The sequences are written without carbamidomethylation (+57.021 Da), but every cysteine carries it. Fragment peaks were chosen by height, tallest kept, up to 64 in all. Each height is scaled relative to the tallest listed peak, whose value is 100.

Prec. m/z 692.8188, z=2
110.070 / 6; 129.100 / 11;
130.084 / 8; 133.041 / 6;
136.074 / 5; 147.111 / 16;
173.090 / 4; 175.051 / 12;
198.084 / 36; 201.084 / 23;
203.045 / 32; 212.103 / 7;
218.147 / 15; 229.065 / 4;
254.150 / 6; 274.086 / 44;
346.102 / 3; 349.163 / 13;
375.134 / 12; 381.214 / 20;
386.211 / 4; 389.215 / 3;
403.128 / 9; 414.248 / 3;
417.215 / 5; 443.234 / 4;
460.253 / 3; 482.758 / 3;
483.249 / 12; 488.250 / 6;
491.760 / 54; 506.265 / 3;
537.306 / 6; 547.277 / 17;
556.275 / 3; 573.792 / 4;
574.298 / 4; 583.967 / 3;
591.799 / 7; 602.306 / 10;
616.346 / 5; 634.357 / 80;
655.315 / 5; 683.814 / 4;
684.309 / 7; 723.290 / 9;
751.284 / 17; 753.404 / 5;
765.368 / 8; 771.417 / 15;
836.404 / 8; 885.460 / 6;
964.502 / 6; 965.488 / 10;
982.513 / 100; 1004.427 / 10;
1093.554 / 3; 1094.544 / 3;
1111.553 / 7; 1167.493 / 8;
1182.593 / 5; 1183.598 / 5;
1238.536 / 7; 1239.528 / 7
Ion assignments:
- 147.11: y1+
- 381.21: y3+
- 537.31: y5+
- 634.36: y6+
- 771.42: y7+
- 386.21: y7++
- 885.46: y8+
- 443.23: y8++
- 982.51: y9+
- 491.76: y9++
- 1111.55: y10+
- 556.28: y10++
- 1182.59: y11+
- 591.80: y11++
- 274.09: b2+
- 403.13: b3+
- 751.28: b6+
- 1004.43: b9+
- 1167.49: b10+
- 1238.54: b11+
- 130.08: y1-NH3+
- 965.49: y9-NH3+
- 483.25: y9-NH3++
- 1093.55: y10-H2O+
- 547.28: y10-H2O++
- 375.13: a3+
- 723.29: a6+
- 683.81: prec-H2O++
- 684.31: prec-NH3++
- 212.10: internal PN
- 254.15: internal PGV
- 349.16: internal PNH
- 417.22: internal PGVY
- 488.25: internal PGVYA
- 602.31: internal PNHPGV
- 110.07: immonium H
- 136.07: immonium Y
- 1183.60: y11+ iso1
Sequence: [Acetyl]-CAEPNHPGVYAK, near certain
PTMs: acetylation on the N-terminus; Calculated monoisotopic mass: 1383.6241 Da; Precursor error: -0.8 ppm; Explained intensity: 72%; Backbone bonds with an ion: 10 of 11

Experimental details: This sample is of Homo sapiens origin. Peptides were fragmented with HCD.